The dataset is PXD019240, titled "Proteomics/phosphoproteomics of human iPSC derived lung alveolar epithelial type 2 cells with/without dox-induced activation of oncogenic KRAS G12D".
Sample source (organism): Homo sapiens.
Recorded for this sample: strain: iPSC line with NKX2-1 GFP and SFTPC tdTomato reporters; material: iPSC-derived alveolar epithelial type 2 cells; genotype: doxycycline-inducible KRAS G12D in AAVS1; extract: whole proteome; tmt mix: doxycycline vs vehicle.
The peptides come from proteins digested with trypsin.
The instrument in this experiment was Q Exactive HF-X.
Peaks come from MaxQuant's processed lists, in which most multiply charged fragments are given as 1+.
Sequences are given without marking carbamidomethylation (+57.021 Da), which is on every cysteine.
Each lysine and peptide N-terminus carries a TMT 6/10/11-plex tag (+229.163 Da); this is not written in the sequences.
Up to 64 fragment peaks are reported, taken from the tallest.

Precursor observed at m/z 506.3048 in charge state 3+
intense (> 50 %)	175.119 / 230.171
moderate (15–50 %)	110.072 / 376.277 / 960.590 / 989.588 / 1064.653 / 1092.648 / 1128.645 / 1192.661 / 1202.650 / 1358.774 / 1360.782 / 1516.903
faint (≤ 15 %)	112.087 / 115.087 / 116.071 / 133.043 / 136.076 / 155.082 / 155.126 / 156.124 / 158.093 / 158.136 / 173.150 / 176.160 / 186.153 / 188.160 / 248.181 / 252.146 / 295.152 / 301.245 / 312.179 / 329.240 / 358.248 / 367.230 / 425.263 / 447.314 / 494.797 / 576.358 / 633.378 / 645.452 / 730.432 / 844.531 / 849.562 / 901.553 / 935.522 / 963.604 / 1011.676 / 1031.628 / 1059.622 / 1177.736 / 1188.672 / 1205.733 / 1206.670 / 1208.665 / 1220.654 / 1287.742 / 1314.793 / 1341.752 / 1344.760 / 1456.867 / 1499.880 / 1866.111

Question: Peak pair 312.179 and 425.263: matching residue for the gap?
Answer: Gap: 113.084 | Match: leucine or isoleucine (L/I) | Residue mass: 113.084

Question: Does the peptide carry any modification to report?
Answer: The answer is no.

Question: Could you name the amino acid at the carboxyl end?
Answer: Arginine (R).

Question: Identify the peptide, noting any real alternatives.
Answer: VYKNELHR
Confidence: 99%

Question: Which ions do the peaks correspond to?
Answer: immonium H = 110.072, immonium R-NH3 = 112.087, immonium Y = 136.076, y1-NH3 = 158.093, y1 = 175.119, cleaved tag = 230.171, y2-NH3 = 295.152, a1 = 301.245, y2 = 312.179, b1 = 329.240, y3 = 425.263, b3 = 849.562, b4 = 963.604, a5 = 1064.653, b5 = 1092.648, a6 = 1177.736, y7 = 1188.672, b6 = 1205.733, parent = 1516.903

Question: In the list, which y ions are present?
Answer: y1, y2, y3 and y7.

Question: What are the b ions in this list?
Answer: b1, b3, b4, b5 and b6.